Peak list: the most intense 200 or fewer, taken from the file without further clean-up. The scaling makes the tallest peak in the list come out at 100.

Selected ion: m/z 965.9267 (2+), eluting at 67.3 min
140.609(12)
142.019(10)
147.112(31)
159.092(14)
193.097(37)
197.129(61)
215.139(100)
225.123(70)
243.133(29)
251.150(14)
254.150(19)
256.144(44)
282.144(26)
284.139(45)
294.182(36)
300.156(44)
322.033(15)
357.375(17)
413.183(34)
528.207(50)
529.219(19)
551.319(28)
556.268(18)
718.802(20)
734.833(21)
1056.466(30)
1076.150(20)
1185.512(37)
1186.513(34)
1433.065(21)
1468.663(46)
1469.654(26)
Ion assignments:
- 147.112: y1
- 294.182: y2
- 551.319: y5
- 1056.466: y9
- 1185.512: y10
- 734.833: y12 2+
- 243.133: b2
- 300.156: b3
- 225.123: b2-H2O
- 282.144: b3-H2O
- 215.139: a2
- 256.144: int. PW-CO
- 284.139: int. PW
- 413.183: int. PWE
- 528.207: int. PWED
- 159.092: imm(W)
- 1186.513: y10 isotope
Proposed sequence: EIGYPWEDC[Carbamidomethyl]TESAVFK
Reliability: secure
Modifications: carbamidomethylation on C9
Formula: C87H123N19O29S
Precursor mass error: -3.4 ppm
Share of listed intensity explained: 65%
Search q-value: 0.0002
Protein: Threonine dehydratase (MMYC01_208420, A0A175VSR9)
Location: 586-601
Taxon: Madurella mycetomatis
Measured neutral mass: 1929.839 Da
Order not fixed by the main ion series: E1-I2, P5-W6, D8-E11, S12-V14

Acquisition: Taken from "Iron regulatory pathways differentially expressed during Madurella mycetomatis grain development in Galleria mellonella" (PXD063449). The sample was sourced from Madurella mycetomatis. Sample conditions: strain: MM55; material: mycelia; treatment: iron limitation; time: 7 days; medium: iron-deplete yeast nitrogen base with glucose and glutamine, pH 6.5; extract: SDS lysate, FASP tryptic digest. The digest was prepared with trypsin. Spectra from Q Exactive, fragmentation method HCD.